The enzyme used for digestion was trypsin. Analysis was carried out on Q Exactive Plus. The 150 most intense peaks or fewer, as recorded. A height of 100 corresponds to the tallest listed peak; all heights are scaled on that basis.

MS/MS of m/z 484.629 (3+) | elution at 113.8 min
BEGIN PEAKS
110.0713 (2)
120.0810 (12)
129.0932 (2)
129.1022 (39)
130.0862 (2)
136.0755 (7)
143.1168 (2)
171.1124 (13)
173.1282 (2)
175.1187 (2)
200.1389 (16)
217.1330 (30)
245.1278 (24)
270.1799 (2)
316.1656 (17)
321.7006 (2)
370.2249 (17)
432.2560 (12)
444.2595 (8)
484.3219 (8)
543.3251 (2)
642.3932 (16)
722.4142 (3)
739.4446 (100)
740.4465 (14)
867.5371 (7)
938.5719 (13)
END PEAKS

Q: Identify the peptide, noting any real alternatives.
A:
  LGVPFAKPPLGSLR [99%]

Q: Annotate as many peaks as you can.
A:
739.44: y(7)
217.13: PF-CO internal
245.13: PF internal
316.17: PFA internal
370.22: y(7)^2
642.39: y(6)
200.14: AK internal
740.45: y(7) 13C
938.57: y(9)
171.11: b(2)
120.08: Imm-F
432.26: y(4)
444.26: PFAK internal
867.54: y(8)
722.41: y(7)-NH3
543.33: y(10)^2
175.12: y(1)
143.12: a(2)
270.18: b(3)
321.70: y(6)^2

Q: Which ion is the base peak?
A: The ion observed at m/z 739.4446 is y(7). It represents the last 7 residues (PPLGSLR), charge 1+.